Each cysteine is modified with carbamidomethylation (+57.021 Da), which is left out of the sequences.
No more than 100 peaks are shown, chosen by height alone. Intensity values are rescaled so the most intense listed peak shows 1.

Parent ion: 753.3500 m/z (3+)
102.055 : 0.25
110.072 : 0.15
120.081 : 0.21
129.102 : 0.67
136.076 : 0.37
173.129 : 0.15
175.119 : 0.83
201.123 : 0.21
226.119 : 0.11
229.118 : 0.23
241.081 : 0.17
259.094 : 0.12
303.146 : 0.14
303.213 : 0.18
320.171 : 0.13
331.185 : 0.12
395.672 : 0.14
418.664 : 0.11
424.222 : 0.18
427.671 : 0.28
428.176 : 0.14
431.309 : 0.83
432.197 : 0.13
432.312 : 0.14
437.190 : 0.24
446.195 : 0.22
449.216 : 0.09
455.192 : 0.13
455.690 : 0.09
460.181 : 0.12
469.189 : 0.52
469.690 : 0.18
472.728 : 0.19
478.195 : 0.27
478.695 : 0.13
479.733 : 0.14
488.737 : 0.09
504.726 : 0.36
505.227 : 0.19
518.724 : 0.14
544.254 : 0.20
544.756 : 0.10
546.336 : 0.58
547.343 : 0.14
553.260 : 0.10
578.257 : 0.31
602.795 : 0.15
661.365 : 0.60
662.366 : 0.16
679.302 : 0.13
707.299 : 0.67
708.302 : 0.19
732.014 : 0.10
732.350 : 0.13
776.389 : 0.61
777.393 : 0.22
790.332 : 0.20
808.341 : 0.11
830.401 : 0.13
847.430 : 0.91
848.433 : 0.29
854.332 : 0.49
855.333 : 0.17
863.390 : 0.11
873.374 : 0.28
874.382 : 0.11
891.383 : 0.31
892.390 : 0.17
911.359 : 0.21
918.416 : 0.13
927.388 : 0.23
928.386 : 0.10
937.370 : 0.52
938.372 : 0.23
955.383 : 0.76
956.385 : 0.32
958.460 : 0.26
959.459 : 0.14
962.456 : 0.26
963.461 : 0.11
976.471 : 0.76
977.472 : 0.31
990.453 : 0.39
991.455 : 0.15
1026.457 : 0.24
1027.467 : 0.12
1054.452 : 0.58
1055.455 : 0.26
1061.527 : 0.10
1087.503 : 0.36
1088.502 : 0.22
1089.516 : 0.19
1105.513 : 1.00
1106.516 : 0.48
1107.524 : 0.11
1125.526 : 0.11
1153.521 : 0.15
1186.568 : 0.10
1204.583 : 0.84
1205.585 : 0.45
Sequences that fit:
- YREEEM(ox)TVVEEADDDKKR | 0.99
Intensity explained: 83%; Protein match: Beta-catenin-like protein 1 (CTNNBL1, Q8WYA6); Location: 41-58; Observed mass: 2257.028 Da
Annotated peaks: 1105.51 [y9] | 847.43 [y7] | 1204.58 [y10] | 175.12 [y1] | 431.31 [y3] | 955.38 [b7] | 976.47 [y8] | 707.30 [b5] | 776.39 [y6] | 661.37 [y5] | 546.34 [y4] | 1054.45 [b8] | 469.19 [b7-18^2] | 937.37 [b7-18] | 854.33 [b6] | 1106.52 [y9+i] | 1205.59 [y10+i] | 990.45 [b8-64] | 136.08 [imm(Y)] | 1087.50 [y9-18] | 956.39 [b7+i] | 578.26 [b4] | 977.47 [y8+i] | 891.38 [b7-64] | 848.43 [y7+i] | 427.67 [b6^2] | 478.20 [b7^2] | 1055.46 [b8+i] | 958.46 [y8-18] | 102.06 [imm(E)] | 1026.46 [a8] | 229.12 [internal VE] | 938.37 [b7-18+i] | 927.39 [a7] | 777.39 [y6+i] | 1088.50 [y9-18+i] | 201.12 [internal TV] | 544.25 [y9-18^2] | 790.33 [b13-18^2] | 1089.52 [b9-64] | 708.30 [b5+i] | 303.21 [y2] | 469.69 [b7-18^2+i] | 855.33 [b6+i] | 241.08 [internal EE-18] | 892.39 [b7-64+i] | 662.37 [y5+i] | 991.46 [b8-64+i] | 602.80 [y10^2] | 1153.52 [b9] | 173.13 [internal TV-28] | 479.73 [y8-18^2] | 432.31 [y3+i] | 428.18 [b6^2+i] | 547.34 [y4+i] | 518.72 [b8-18^2] | 303.15 [b2-17] | 959.46 [y8-18+i] | 679.30 [a5] | 830.40 [y7-17] | 732.35 [precursor-64^3+i] | 320.17 [b2] | 478.70 [b7^2+i] | 331.19 [y5^2] | 1027.47 [a8+i] | 259.09 [internal EE] | 418.66 [b6-18^2] | 1107.52 [y9+2i] | 1125.53 [a9] | 544.76 [y9-18^2+i] | 553.26 [y9^2] | 732.01 [precursor-64^3] | 1186.57 [y10-18] | 928.39 [a7+i] | 488.74 [y8^2] | 449.22 [b3]

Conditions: Organism: Homo sapiens. Experimental condition: strain: primary human umbilical vein endothelial cells (HUVEC); material: cells; extract: nuclear protein fraction; treatment: untreated control; method: Q Exactive, data-dependent label-free. Cleaved with trypsin. How were the ions fragmented? By HCD.